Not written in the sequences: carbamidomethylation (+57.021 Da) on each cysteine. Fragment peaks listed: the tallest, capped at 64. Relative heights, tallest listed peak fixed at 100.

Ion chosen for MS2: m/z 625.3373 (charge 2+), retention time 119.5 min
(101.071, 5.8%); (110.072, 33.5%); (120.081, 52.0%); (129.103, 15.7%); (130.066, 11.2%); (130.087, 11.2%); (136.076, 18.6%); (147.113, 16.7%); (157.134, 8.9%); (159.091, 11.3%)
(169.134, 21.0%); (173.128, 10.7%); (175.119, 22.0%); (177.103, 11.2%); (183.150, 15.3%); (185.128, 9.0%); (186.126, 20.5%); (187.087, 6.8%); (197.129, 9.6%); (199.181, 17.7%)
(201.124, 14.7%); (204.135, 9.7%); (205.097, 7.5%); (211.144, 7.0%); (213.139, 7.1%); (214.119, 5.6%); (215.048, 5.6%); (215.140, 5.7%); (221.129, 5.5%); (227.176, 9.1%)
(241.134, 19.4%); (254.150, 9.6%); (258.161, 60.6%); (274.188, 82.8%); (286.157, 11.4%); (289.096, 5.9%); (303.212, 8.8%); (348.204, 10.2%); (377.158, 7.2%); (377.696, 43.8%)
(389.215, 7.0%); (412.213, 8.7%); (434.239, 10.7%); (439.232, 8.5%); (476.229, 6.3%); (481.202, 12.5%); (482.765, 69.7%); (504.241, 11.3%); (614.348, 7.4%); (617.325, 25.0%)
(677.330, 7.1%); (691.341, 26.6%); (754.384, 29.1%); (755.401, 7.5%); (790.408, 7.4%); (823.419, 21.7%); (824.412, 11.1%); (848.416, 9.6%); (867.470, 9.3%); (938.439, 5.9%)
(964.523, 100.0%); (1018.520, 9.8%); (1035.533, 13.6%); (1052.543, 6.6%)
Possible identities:
1) WVPLHLDDVR 0.99
Modifications: none
Molecular formula: C58H88N16O15
Calculated mass: 1248.6615 Da
Mass error: -1.2 ppm
Explained intensity: 57%
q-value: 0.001
Precursor neutral mass: 1248.660 Da
Order not fixed by the main ion series: W1-V2
Peak annotations:
175.12,y1
274.19,y2
389.22,y3
504.24,y4
617.33,y5
754.38,y6
377.70,y6^2
867.47,y7
434.24,y7^2
964.52,y8
482.77,y8^2
286.16,b2
258.16,a2
169.13,int VP-28
183.15,int PL-28
197.13,int VP
211.14,int PL
348.20,int PLH
481.20,int HLDD
691.34,int PLHLDD
110.07,immonium H
159.09,immonium W

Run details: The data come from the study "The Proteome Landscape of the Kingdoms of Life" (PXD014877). Sample details: organism: Gallus gallus; fraction: high-pH fraction 7. For digestion, trypsin was used. Fragmentation by HCD; spectra measured on Q Exactive.